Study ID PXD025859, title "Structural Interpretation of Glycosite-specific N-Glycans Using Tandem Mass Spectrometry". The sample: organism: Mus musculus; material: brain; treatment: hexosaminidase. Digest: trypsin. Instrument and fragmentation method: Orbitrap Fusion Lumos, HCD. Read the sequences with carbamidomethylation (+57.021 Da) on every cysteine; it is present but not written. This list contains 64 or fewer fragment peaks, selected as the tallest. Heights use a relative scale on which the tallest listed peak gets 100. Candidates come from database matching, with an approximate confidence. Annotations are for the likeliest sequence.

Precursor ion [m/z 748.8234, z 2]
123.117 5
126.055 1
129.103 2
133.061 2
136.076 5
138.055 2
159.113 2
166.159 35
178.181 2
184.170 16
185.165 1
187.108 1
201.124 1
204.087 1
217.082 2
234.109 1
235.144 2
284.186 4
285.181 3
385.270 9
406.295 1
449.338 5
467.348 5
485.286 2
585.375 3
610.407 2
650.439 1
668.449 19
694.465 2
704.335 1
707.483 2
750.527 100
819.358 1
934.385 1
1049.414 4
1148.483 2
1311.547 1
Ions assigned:
y1 +N 133.06
y2 +T 234.11
b10 1148.48
y2-17 217.08
a2 201.12
immonium Y 136.08
Proposed peptide: EVYSHVTCATDTN
ID confidence: fair, 70%
Observed mass: 1495.632 Da